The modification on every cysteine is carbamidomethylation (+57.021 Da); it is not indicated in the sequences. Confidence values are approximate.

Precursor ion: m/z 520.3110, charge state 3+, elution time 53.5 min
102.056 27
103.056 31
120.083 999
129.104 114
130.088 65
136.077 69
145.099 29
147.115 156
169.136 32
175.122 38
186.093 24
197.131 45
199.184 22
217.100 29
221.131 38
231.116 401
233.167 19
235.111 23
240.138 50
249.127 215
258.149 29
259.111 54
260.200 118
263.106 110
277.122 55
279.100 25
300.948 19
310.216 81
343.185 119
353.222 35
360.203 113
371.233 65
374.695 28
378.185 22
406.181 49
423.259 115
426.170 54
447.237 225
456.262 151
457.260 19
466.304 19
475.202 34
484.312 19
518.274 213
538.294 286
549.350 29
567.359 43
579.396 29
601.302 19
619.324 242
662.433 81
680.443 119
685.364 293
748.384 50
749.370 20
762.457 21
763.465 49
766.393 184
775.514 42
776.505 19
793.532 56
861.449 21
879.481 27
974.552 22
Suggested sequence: EKLPVLIFTASGGAR
How sure: near certain, 99%
Lower-ranked matches: none
Share of listed intensity explained: 61% | Source protein: Acetyl-coenzyme A carboxylase carboxyl transferase subunit beta (accD, A0AAW9K127) | Location: 158-172 | Organism: Carnobacterium maltaromaticum
Peak annotations:
102.056 27 a1+
103.056 31 ?
120.083 999 F immonium
129.104 114 ?
130.088 65 ?
136.077 69 ?
145.099 29 ?
147.115 156 ?
169.136 32 int. PV-CO
175.122 38 y1+
186.093 24 ?
197.131 45 int. PV
199.184 22 ?
217.100 29 ?
221.131 38 int. FT-CO
231.116 401 int. FT-H2O
233.167 19 ?
235.111 23 ?
240.138 50 b2-H2O+
249.127 215 int. FT
258.149 29 b2+
259.111 54 ?
260.200 118 ?
263.106 110 ?
277.122 55 ?
279.100 25 ?
300.948 19 ?
310.216 81 int. LPV
343.185 119 ?
353.222 35 b3-H2O+
360.203 113 y4+
371.233 65 b3+
374.695 28 y8-H2O++
378.185 22 ?
406.181 49 ?
423.259 115 ?
426.170 54 ?
447.237 225 y5+
456.262 151 ?
457.260 19 ?
466.304 19 ?
475.202 34 ?
484.312 19 ?
518.274 213 y6+
538.294 286 ?
549.350 29 b5-H2O+
567.359 43 b5+
579.396 29 ?
601.302 19 ?
619.324 242 y7+
662.433 81 b6-H2O+
680.443 119 b6+
685.364 293 ?
748.384 50 y8-H2O+
749.370 20 y8-NH3+
762.457 21 ?
763.465 49 ?
766.393 184 y8+
775.514 42 b7-H2O+
776.505 19 b7-NH3+
793.532 56 b7+
861.449 21 ?
879.481 27 y9+
974.552 22 y10-H2O+

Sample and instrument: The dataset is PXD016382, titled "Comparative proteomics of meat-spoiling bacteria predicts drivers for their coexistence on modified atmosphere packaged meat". Conditions of this sample: material: bacterial cells; medium: meat simulation medium; time: exponential growth phase. Proteolysis was carried out with trypsin. Run on Q Exactive HF-X, fragmented with HCD.